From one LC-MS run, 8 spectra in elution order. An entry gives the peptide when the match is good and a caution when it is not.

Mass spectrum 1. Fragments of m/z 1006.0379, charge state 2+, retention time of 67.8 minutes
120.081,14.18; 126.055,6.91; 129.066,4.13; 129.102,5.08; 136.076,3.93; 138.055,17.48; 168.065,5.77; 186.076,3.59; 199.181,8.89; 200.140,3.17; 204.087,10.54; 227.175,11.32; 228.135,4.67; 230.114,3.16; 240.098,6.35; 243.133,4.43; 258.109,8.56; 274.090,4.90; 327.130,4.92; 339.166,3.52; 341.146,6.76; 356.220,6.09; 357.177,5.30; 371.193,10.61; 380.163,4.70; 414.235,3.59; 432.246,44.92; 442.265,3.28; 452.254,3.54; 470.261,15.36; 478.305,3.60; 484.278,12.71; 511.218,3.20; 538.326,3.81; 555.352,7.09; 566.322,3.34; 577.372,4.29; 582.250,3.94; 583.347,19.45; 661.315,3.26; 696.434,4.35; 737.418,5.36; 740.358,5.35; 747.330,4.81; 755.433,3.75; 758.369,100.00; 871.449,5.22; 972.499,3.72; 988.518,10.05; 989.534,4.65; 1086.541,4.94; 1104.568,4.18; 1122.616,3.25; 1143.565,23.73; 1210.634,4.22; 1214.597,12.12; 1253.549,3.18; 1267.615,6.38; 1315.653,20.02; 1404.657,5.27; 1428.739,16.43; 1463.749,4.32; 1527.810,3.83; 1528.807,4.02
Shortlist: {"ILEQVITAGNTIPGGDPSTK": "leaning"}
Explained peaks: 129.066 -> internal-AG | 129.102 -> y1-H2O | 199.181 -> a2 | 200.140 -> internal-QV-CO | 227.175 -> b2 | 228.135 -> internal-QV | 230.114 -> internal-TAG | 240.098 -> internal-EQ-H2O | 243.133 -> internal-LE | 258.109 -> internal-EQ | 327.130 -> internal-PGGD | 339.166 -> internal-EQV-H2O | 356.220 -> b3 | 357.177 -> internal-EQV | 371.193 -> internal-LEQ | 414.235 -> y4-H2O | 432.246 -> y4 | 442.265 -> internal-QVIT | 470.261 -> internal-LEQV | 484.278 -> b4 | 511.218 -> internal-PGGDPS | 555.352 -> a5 | 566.322 -> b5-NH3 | 583.347 -> b5 | 661.315 -> y7 | 696.434 -> b6 | 740.358 -> y8-H2O | 758.369 -> y8 | 871.449 -> y9 | 972.499 -> y10 | 1086.541 -> y11 | 1122.616 -> b11-H2O | 1143.565 -> y12 | 1214.597 -> y13 | 1315.653 -> y14 | 1428.739 -> y15 | 1527.810 -> y16 | 1528.807 -> y16 isotope

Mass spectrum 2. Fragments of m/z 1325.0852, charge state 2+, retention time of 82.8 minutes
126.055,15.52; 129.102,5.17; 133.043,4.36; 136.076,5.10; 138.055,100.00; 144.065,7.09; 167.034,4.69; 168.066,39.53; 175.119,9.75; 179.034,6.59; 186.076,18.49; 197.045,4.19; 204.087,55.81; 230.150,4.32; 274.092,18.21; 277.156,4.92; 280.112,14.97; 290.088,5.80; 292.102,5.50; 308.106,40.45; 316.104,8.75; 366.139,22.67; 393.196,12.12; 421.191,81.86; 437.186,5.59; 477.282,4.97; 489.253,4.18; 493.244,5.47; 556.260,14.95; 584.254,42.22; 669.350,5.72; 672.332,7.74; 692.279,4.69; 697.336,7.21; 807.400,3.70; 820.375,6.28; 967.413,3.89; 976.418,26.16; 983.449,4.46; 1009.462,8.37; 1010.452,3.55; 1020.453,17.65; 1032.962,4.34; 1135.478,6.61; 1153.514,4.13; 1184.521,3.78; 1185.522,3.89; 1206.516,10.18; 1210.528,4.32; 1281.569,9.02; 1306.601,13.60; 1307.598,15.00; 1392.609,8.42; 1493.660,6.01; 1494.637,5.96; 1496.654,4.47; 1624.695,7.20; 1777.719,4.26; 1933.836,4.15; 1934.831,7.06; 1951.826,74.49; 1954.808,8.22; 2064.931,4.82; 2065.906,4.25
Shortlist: {"C(+57.02)FIYIPTEMTWADAEKNC(+57.02)QDR picked at isotope +1": "confident"}
Bond coverage: 12 of 20
Residues the ladder does not order: C1-F2, P6-E8, M9-T10, A14-E15, N17-D20
Explained peaks: 133.043 -> a1 | 136.076 -> Y immonium | 175.119 -> y1 | 277.156 -> internal-IY | 280.112 -> a2 | 308.106 -> b2 | 393.196 -> a3 | 421.191 -> b3 | 556.260 -> a4 | 584.254 -> b4 | 692.279 -> y5 | 697.336 -> b5 | 820.375 -> y6 | 967.413 -> y16-H2O++ | 976.418 -> y16++ | 1020.453 -> y8 | 1032.962 -> y17++ | 1135.478 -> y9 | 1206.516 -> y10 | 1392.609 -> y11 | 1624.695 -> y13 | 1951.826 -> y16

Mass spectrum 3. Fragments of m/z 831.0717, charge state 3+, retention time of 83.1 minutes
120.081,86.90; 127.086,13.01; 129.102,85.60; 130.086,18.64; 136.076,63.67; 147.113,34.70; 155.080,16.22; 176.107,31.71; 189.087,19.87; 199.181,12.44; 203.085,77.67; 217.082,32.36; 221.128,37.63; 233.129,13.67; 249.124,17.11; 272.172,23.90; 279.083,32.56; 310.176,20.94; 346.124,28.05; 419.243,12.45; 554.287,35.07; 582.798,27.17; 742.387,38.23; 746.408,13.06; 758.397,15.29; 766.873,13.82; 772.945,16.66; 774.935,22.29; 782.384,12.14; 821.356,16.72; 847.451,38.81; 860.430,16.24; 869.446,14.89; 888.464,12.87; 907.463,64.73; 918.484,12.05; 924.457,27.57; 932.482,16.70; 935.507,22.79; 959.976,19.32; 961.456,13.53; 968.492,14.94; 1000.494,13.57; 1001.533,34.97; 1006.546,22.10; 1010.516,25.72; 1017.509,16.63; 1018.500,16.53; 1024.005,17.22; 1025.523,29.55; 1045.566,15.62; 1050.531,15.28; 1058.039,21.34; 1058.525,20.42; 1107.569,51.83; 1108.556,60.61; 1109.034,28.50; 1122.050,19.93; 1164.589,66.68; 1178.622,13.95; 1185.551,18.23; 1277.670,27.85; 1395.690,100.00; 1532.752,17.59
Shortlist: {"FTYEDHLYMIKDDHLFLYK": "fairly confident"}
Precursor mass error: +0.1 ppm
Bond coverage: 8 of 18
Protein's organism: Dicentrarchus labrax
Residues the ladder does not order: F1-T2, Y3-D5, H6-I10, D13-L15, F16-L17
Explained peaks: 120.081 -> F immonium | 129.102 -> y1-H2O | 130.086 -> y1-NH3 | 136.076 -> Y immonium | 147.113 -> y1 | 221.128 -> a2 | 249.124 -> b2 | 310.176 -> y2 | 918.484 -> y14++ | 935.507 -> y7 | 961.456 -> b15++ | 1050.531 -> y8 | 1122.050 -> y17++ | 1178.622 -> y9

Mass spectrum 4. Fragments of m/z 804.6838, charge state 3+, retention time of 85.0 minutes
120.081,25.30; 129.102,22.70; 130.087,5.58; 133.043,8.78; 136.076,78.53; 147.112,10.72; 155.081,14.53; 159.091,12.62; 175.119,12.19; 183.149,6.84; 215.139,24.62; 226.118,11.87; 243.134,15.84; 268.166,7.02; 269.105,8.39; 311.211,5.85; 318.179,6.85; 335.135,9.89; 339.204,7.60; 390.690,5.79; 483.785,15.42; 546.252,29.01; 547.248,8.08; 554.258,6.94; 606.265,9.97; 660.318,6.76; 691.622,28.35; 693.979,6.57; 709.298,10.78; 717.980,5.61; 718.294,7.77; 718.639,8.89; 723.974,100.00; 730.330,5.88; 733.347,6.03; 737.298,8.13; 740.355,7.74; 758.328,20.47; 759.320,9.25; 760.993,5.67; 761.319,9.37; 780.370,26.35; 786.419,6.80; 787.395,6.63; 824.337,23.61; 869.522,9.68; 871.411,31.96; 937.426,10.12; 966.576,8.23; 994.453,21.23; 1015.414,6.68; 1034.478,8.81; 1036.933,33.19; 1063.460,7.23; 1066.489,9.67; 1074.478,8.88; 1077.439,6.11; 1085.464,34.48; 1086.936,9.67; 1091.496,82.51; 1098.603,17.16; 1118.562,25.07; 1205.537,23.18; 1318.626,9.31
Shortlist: {"LEPPEAQMEC(+57.02)APGALPEMFTR with a potassium ion in place of a proton (+37.956 Da) (unlocalised)": "tentative"}
Explained peaks: 120.081 -> F immonium | 133.043 -> C(cam) immonium | 175.119 -> y1 | 215.139 -> a2 | 226.118 -> internal-APG | 243.134 -> b2 | 339.204 -> internal-PGAL | 390.690 -> y6++ | 691.622 -> y18+++ | 723.974 -> y19+++ | 780.370 -> y6 | 824.337 -> y14++ | 1036.933 -> y18++ | 1085.464 -> y19++ | 1118.562 -> y10

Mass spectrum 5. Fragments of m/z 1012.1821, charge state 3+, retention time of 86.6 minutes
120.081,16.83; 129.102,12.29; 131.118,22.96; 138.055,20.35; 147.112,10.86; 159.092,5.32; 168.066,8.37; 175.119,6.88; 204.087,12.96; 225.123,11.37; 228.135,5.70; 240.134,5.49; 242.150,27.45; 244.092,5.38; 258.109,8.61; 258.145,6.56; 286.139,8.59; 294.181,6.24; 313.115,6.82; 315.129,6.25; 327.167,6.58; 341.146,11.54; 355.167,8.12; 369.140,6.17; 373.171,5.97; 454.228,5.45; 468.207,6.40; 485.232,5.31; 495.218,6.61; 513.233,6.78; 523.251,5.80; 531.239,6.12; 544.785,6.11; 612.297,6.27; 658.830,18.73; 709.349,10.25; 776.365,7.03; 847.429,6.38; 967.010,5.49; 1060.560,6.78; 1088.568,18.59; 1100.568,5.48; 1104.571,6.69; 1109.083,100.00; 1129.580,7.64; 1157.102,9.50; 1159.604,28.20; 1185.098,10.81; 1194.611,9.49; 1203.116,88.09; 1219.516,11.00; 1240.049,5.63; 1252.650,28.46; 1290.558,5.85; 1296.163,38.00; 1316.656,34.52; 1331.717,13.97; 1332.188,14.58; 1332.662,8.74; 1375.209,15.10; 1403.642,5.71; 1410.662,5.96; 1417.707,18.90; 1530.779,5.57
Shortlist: {"DGISASVSTPSTGFLGLQLN(+0.98)GRVPSQMSAR": "fairly confident"}
Precursor mass error: +1.8 ppm
Bond coverage: 12 of 29
Protein's organism: Dicentrarchus labrax
Residues the ladder does not order: D1-I3, S11-Q18, L19-N20, G21-V23, P24-A29
Explained peaks: 120.081 -> F immonium | 175.119 -> y1 | 242.150 -> internal-LQ | 258.145 -> a3 | 286.139 -> b3 | 355.167 -> b4-H2O | 373.171 -> b4 | 513.233 -> b6-H2O | 531.239 -> b6 | 544.785 -> y10++ | 612.297 -> b7-H2O | 658.830 -> y12++ | 776.365 -> y7 | 1060.560 -> y20++ | 1088.568 -> y10 | 1100.568 -> y21-NH3++ | 1109.083 -> y21++ | 1159.604 -> y22++ | 1194.611 -> y23-NH3++ | 1203.116 -> y23++ | 1252.650 -> y24++ | 1296.163 -> y25++ | 1316.656 -> y12 | 1375.209 -> y27++

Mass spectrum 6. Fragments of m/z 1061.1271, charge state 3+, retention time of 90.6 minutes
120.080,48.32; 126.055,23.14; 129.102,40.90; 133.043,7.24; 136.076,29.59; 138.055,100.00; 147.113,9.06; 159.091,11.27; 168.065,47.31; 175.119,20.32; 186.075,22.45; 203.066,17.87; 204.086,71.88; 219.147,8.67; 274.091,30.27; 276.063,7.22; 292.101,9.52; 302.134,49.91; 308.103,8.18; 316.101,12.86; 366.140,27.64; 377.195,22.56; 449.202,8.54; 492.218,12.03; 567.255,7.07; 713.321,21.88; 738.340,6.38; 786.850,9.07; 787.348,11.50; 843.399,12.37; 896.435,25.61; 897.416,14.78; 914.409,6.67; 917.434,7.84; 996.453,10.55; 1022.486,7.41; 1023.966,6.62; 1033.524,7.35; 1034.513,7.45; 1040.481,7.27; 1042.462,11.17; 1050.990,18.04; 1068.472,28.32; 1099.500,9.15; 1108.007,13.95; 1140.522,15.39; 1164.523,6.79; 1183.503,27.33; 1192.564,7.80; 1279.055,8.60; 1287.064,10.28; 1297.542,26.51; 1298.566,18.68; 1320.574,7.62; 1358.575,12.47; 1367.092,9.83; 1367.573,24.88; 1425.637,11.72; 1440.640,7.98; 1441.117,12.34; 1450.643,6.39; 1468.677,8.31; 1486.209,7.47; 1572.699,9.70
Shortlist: {"SDVFC(+57.02)DNENGPNFLFKNN(+0.98)GDGTFVDMAR": "confident"}
Precursor mass error: +1.3 ppm
Bond coverage: 17 of 27
Residues the ladder does not order: S1-D2, D6-E8, P11-F13, G19-D20, G21-V24, M26-A27
Explained peaks: 120.080 -> F immonium | 133.043 -> C(cam) immonium | 175.119 -> y1 | 203.066 -> b2 | 302.134 -> b3 | 377.195 -> y3 | 449.202 -> b4 | 492.218 -> y4 | 713.321 -> y13++ | 786.850 -> y14++ | 787.348 -> y14++ isotope | 843.399 -> y15++ | 896.435 -> y8 | 1022.486 -> y18++ | 1042.462 -> y19-NH3++ | 1050.990 -> y19++ | 1068.472 -> y10 | 1099.500 -> y20-NH3++ | 1108.007 -> y20++ | 1183.503 -> y11 | 1287.064 -> y23++ | 1297.542 -> y12 | 1358.575 -> y24-NH3++ | 1367.092 -> y24++ | 1425.637 -> y13 | 1572.699 -> y14

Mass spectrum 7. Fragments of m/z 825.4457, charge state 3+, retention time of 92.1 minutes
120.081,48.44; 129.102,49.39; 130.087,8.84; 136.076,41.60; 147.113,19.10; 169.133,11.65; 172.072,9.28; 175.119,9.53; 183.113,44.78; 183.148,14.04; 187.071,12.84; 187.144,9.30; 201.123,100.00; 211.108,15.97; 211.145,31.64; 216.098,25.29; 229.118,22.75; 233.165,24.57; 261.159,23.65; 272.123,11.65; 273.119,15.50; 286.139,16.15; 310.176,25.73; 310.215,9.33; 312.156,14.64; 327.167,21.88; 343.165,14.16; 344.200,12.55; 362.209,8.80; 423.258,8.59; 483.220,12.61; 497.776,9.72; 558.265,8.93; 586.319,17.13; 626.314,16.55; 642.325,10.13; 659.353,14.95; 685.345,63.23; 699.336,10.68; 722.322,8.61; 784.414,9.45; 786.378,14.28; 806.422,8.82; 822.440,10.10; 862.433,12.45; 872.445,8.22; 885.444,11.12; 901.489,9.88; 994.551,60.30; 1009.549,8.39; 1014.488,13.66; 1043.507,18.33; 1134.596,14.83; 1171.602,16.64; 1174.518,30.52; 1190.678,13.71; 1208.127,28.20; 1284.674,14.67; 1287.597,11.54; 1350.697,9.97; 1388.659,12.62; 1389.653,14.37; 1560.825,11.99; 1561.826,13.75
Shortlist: {"AFAAANIPAIQTDPVPLVPVC(+57.02)PGR": "fairly confident"}
Precursor mass error: +0.0 ppm
Bond coverage: 6 of 23
Protein's organism: Dicentrarchus labrax
Residues the ladder does not order: A1-I7, P8-D13, P14-V15, P16-L17, P19-G23
Explained peaks: 120.081 -> F immonium | 175.119 -> y1 | 286.139 -> y5-NH3++ | 310.215 -> internal-VPL | 312.156 -> internal-DPV | 497.776 -> y9++ | 626.314 -> internal-PAIQTD | 642.325 -> b7-NH3 | 659.353 -> b7 | 685.345 -> y6 | 784.414 -> y7 | 994.551 -> y9 | 1190.678 -> y11

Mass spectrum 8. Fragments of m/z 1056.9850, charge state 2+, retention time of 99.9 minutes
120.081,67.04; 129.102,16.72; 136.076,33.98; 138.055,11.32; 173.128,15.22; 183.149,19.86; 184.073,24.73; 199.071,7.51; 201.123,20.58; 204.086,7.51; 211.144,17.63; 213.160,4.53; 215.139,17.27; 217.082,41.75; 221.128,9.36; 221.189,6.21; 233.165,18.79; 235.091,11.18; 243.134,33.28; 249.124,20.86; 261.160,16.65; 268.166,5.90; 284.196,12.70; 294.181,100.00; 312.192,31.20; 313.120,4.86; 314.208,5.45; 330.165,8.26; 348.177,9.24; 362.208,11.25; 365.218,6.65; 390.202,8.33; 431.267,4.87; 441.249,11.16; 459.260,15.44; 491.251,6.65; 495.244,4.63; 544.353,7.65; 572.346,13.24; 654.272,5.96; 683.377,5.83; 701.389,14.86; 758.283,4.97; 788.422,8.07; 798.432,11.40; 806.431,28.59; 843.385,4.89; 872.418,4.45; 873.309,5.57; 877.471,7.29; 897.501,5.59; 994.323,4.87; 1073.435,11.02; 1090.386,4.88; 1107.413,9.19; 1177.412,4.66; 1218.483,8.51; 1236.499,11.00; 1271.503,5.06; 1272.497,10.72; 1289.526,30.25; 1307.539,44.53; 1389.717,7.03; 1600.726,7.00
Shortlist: {"SILGN(+0.98)DNQDDYAPLTFLES": "doubtful", "SILGNDN(+0.98)QDDYAPLTFLES": "doubtful", "SILGNDNQ(+0.98)DDYAPLTFLES": "doubtful"}
Protein's organism: Dicentrarchus labrax
Explained peaks for the leading candidate: 120.081 -> F immonium | 136.076 -> Y immonium | 173.128 -> a2 | 201.123 -> b2 | 217.082 -> y2-H2O | 235.091 -> y2 | 284.196 -> internal-ILG | 294.181 -> internal-PLT-H2O | 312.192 -> internal-PLT | 314.208 -> b3 | 330.165 -> y3-H2O | 348.177 -> y3 | 362.208 -> internal-LTF | 390.202 -> internal-FLE | 459.260 -> internal-PLTF | 491.251 -> internal-TFLE | 495.244 -> y4 | 572.346 -> internal-PLTFL | 701.389 -> internal-PLTFLE | 788.422 -> y7-H2O | 806.431 -> y7 | 843.385 -> b8 | 877.471 -> y8 | 1073.435 -> b10 | 1218.483 -> b11-H2O | 1236.499 -> b11 | 1289.526 -> b12-H2O | 1307.539 -> b12 | 1600.726 -> b15-H2O

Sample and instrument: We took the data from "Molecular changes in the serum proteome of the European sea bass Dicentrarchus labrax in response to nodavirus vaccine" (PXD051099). Taxon: Dicentrarchus labrax. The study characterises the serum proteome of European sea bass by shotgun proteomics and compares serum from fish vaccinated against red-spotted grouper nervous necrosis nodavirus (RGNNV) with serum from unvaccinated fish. Conditions of this sample: material: blood serum. Proteins were cut into peptides with trypsin. The experiment used Orbitrap Exploris 480 as its mass spectrometer.